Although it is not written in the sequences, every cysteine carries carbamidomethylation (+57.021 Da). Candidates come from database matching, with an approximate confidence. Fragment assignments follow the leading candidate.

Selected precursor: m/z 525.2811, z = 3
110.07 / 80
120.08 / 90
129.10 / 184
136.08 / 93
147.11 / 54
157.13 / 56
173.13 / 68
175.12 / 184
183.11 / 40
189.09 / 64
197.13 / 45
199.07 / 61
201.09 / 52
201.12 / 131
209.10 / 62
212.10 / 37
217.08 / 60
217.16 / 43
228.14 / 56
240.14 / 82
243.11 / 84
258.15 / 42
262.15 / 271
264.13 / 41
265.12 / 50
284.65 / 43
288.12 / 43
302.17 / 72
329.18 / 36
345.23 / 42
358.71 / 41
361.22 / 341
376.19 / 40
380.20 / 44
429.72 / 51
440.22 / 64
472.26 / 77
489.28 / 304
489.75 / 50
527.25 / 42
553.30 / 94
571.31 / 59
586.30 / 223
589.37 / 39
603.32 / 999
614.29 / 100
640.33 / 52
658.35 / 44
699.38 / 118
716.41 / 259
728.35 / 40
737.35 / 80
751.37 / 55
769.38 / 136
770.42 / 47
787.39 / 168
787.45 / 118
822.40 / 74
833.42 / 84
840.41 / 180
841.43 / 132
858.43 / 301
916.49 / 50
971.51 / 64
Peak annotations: 603.32 -> y_5, 361.22 -> y_3, 489.28 -> y_4, 858.43 -> b_8, 262.15 -> y_2, 716.41 -> y_6, 586.30 -> y_5-17, 175.12 -> y_1, 840.41 -> b_8-18, 787.39 -> b_7, 769.38 -> b_7-18, 201.12 -> int LS, 699.38 -> y_6-17, 787.45 -> y_7, 553.30 -> b_5-18, 243.11 -> int NQ, 240.14 -> b_2-18, 472.26 -> y_4-17, 302.17 -> y_5^2, 173.13 -> int LS-28, 971.51 -> b_9, 440.22 -> b_4-18, 189.09 -> int SE-28, 199.07 -> int SE-18, 217.08 -> int SE, 571.31 -> b_5, 228.14 -> int LN, 201.09 -> int AE, 640.33 -> b_6-18, 429.72 -> b_8^2, 916.49 -> y_8, 770.42 -> y_7-17, 658.35 -> b_6, 288.12 -> int SEA, 258.15 -> b_2, 358.71 -> y_6^2, 183.11 -> int LS-18, 329.18 -> b_3
Leading candidate: EKAELSEALNQVSR (prob. 99%)
Chemical formula: C65H112N20O25
Monoisotopic mass: 1572.8107 Da
Precursor error: +6.8 ppm
Cleavages seen: 11 of 13
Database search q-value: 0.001
Measured neutral mass: 1572.821 Da
Residues the ladder does not order: E1-K2, E4-L5

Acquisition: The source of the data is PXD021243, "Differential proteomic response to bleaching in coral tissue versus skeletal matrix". Proteolytic enzyme: trypsin. The instrument in this experiment was Q Exactive; ions were fragmented by HCD.